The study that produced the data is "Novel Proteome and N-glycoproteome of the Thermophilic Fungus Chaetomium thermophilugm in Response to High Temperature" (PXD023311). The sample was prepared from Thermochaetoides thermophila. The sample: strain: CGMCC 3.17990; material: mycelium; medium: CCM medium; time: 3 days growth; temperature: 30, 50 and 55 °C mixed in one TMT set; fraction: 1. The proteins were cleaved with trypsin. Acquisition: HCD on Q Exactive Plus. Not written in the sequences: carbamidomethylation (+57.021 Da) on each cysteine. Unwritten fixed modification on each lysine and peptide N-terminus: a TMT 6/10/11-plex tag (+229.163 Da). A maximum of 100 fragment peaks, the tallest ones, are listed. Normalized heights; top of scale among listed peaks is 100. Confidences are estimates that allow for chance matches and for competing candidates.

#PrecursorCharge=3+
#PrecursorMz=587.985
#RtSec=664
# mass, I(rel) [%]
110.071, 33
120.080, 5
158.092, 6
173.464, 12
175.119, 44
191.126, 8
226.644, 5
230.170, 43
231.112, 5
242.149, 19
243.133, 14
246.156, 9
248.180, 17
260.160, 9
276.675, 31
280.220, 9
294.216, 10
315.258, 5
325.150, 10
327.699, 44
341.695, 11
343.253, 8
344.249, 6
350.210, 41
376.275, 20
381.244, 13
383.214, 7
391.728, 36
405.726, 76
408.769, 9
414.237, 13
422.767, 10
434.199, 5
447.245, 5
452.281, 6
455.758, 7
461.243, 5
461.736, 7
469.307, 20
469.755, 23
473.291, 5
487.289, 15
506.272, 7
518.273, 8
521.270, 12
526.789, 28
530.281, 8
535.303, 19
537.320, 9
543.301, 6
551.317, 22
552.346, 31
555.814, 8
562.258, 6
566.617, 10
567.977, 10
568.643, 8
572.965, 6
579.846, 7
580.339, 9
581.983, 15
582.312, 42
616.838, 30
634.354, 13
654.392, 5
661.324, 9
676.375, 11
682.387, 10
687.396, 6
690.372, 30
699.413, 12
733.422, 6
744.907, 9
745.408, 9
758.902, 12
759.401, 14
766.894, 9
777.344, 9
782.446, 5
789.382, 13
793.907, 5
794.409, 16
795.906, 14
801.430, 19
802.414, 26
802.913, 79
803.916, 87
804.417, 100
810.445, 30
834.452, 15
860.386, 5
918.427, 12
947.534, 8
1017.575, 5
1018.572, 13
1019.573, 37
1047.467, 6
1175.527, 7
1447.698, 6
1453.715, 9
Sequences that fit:
#1 KQEEQMFHAR (99%)
Elemental formula: C71[13C]8H126N20[15N]2O21S
Matched intensity: 24%
Bond coverage: 9 of 9
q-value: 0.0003
Observed mass: 1760.933 Da
Residues whose order the peaks leave open: none
Identified fragments: 110.071 (imm. H), 120.080 (imm. F), 158.092 (y1-17), 175.119 (y1), 230.170 (whole tag), 246.156 (y2), 294.216 (b1^2), 383.214 (y3), 422.767 (b3^2), 487.289 (b4^2), 530.281 (y4), 551.317 (b5^2), 581.983 (prec-18^3), 582.312 (prec-17^3), 616.838 (b6^2), 661.324 (y5), 690.372 (b7^2), 758.902 (b8^2), 759.401 (b8^2+i), 789.382 (y6), 918.427 (y7), 1047.467 (y8), 1175.527 (y9)